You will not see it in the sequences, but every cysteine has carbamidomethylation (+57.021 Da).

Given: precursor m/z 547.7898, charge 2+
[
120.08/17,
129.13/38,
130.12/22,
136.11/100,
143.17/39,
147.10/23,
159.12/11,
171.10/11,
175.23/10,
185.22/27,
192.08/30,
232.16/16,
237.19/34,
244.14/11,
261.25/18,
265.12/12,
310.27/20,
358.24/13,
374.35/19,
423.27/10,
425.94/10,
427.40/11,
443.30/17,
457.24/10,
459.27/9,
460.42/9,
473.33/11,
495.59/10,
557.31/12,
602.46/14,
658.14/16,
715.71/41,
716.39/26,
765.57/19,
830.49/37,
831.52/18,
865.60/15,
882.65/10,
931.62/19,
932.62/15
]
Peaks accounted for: 147.10 -> y1, 261.25 -> y2, 374.35 -> y3, 473.33 -> y4, 602.46 -> y5, 715.71 -> y6, 358.24 -> y6(2+), 830.49 -> y7, 931.62 -> y8, 265.12 -> b2, 129.13 -> y1-H2O, 237.19 -> a2, 831.52 -> y7 iso1
Match: YTDLEVLNK
Confidence in the match: 0.99
Precursor mass error: -0.5 ppm
Intensity explained: 37%
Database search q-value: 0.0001
Species: Exaiptasia diaphana
Measured neutral mass: 1093.565 Da
Order not shown by the fragments: none

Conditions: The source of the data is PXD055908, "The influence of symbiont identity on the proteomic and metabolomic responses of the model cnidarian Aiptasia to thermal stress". The sample was taken from Exaiptasia diaphana. Experimental condition: material: host tissue fraction (symbionts removed). The enzyme used for digestion was trypsin. Instrument: Orbitrap Fusion Lumos, HCD. Fragment masses are of low resolution, good to about 0.5 m/z.